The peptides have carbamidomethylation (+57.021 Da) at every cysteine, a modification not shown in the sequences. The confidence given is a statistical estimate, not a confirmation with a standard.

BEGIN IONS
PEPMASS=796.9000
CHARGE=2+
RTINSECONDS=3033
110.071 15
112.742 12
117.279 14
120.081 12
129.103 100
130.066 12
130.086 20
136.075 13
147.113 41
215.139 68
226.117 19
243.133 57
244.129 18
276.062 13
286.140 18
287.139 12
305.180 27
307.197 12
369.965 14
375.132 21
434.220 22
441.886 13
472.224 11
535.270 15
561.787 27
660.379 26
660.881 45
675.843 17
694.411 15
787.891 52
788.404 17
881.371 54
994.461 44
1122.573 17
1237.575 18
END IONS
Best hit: ELLDKLCWTESAK
Confidence: 99%
Not ruled out: none in contention
Mods: only the fixed ones
Molecular formula: C70H113N17O23S
Error: -3.9 ppm
Bond coverage: 9 of 12
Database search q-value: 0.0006
Taxon: Homo sapiens
Observed mass: 1591.785 Da
Order taken from the database: E1-L2, C7-W8, S11-A12
Ions assigned: 129.103 y1-H2O, 215.139 a2, 243.133 b2, 881.371 y7, 787.891 precursor-H2O++, 994.461 y8, 147.113 y1, 561.787 y9++, 305.180 y3, 434.220 y4, 130.086 y1-NH3, 244.129 DK internal, 1237.575 y10, 788.404 precursor-NH3++, 675.843 y11++, 1122.573 y9, 694.411 b6-H2O, 535.270 y5

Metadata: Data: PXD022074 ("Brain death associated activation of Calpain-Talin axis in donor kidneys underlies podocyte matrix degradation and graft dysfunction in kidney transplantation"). Species sampled: Homo sapiens. Recorded for this sample: run type: fraction series; material: kidney cortex biopsy, pooled; fraction: gel slice 12. Digestion: trypsin. Data acquired on Q Exactive HF.